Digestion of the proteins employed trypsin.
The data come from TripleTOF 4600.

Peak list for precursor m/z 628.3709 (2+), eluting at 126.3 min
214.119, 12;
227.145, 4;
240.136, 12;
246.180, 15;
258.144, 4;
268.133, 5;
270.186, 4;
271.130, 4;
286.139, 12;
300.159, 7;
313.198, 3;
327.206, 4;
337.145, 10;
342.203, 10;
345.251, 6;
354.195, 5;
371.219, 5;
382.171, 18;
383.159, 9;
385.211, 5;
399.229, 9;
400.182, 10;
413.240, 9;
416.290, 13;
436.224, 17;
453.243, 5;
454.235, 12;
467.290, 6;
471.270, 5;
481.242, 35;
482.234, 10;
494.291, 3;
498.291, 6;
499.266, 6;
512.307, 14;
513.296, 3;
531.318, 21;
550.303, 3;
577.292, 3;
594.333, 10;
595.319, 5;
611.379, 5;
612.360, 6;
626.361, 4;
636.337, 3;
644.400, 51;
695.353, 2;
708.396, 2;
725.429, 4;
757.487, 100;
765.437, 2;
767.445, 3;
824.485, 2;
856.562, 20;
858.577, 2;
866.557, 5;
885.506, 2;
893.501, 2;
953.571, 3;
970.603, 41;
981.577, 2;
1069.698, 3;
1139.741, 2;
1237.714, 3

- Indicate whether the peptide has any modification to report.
  No reportable modification.

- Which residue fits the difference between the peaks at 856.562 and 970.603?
  The interval measures 114.041 and matches asparagine (N), residue mass 114.043.

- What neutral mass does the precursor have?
  1254.727 Da = 2 × (m/z − 1.00728).

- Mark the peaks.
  [(214.119, "int. VN"), (246.180, "y2"), (258.144, "a3"), (268.133, "b3-H2O"), (286.139, "b3"), (300.159, "int. LDA"), (327.206, "int. NVL"), (342.203, "int. LLD"), (345.251, "y3"), (382.171, "b4-H2O"), (383.159, "b4-NH3"), (385.211, "int. DAVV"), (399.229, "int. LDAV"), (400.182, "b4"), (413.240, "int. LLDA"), (416.290, "y4"), (481.242, "b5-H2O"), (482.234, "b5-NH3"), (513.296, "y5-H2O"), (531.318, "y5"), (594.333, "b6-H2O"), (595.319, "b6-NH3"), (644.400, "y6"), (708.396, "b7-NH3"), (725.429, "b7"), (757.487, "y7"), (856.562, "y8"), (953.571, "y9-NH3"), (970.603, "y9")]

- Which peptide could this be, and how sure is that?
  1. EGVNVLLDAVVK [confident, 99%]

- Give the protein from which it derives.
  Apoptosis-inducing factor 1, mitochondrial (aifm1.L, A0A1L8F6P6), residues 382 to 393.

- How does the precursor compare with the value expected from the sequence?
  theoretical_mz=628.3665; error=+7.1 ppm.

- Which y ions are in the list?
  y2, y3, y4, y5, y6, y7, y8 and y9.